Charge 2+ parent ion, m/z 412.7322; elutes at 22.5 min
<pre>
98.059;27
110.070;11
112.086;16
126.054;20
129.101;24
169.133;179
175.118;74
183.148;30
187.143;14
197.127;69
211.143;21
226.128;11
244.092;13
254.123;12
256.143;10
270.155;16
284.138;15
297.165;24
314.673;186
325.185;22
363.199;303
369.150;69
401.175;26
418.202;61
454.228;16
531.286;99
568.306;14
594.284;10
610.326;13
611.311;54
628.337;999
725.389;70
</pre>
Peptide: VPPLNER
Certainty: very strong
Next best: none
Modified residues: none | Elemental formula: C36H61N11O11 | Calculated mass: 823.4552 Da | Mass error: -6.5 ppm | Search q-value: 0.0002 | Taxon: Flavobacterium johnsoniae | Neutral mass: 823.450 Da | Residues whose order the peaks leave open: N5-E6
Annotated peaks: 175.118: y1, 418.202: y3, 531.286: y4, 628.337: y5, 314.673: y5²⁺, 725.389: y6, 363.199: y6²⁺, 197.127: b2, 401.175: y3-NH3, 610.326: y5-H2O, 611.311: y5-NH3, 169.133: a2, 183.148: internal PL-CO, 211.143: internal PL, 244.092: internal NE, 325.185: internal PLN, 454.228: internal PLNE, 112.086: Imm-R-NH3

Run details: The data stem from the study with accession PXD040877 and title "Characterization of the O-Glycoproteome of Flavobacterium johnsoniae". The sample was taken from Flavobacterium johnsoniae UW101. Digestion: trypsin. The mass spectrometer used for acquisition was Orbitrap Fusion Lumos.